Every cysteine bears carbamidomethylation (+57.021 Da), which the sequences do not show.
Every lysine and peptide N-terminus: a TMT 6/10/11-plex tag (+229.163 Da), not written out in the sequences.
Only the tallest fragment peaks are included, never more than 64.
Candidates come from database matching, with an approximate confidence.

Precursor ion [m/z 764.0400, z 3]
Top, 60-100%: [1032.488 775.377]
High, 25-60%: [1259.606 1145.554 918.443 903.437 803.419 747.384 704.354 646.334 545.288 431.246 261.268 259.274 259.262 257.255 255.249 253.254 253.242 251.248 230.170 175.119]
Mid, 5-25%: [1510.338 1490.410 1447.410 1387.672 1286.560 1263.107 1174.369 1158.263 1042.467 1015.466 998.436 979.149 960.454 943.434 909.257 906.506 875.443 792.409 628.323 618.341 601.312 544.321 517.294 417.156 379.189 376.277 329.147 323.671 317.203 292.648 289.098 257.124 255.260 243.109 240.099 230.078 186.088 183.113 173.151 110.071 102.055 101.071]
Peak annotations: [(101.07, "imm(Q)"), (102.06, "imm(E)"), (175.12, "y1"), (186.09, "int QG"), (230.08, "int ND"), (230.17, "intact tag"), (243.11, "int GAN"), (257.12, "int QQ"), (289.10, "int CQ"), (317.20, "b1"), (329.15, "int NDV"), (417.16, "int CQQ"), (431.25, "b2"), (517.29, "a3"), (544.32, "y4"), (545.29, "b3"), (618.34, "a4"), (628.32, "b4-H2O"), (646.33, "b4"), (704.35, "y5"), (747.38, "a5"), (775.38, "b5"), (803.42, "y6"), (875.44, "a6"), (903.44, "b6"), (918.44, "y7"), (943.43, "b7-NH3"), (960.45, "b7"), (1015.47, "y8-NH3"), (1032.49, "y8"), (1145.55, "parent^2"), (1259.61, "y10"), (1387.67, "y12")]
Match: SNNTEQGANINDVCQQLR
ID confidence: 0.99
Formula: C88[13C]4H153N30[15N]O35S
Bond coverage: 14 of 17
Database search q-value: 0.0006
Protein: Replication factor A2 (MGAL_10B082023, A0A8B6G509)
Residues: 101-118
Order taken from the database: N9-I10, Q15-L17

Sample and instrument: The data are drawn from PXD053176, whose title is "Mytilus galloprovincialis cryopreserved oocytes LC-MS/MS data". Taxon: Mytilus galloprovincialis. Recorded for this sample: material: oocytes; multiplexed conditions: seawater control, DMSO 1.5 M, ethylene glycol 1.5 M, each cryoprotectant with flash freezing or monitored slow freezing; fraction: 2. The protease used was trypsin. The spectra were recorded on LTQ Orbitrap Elite.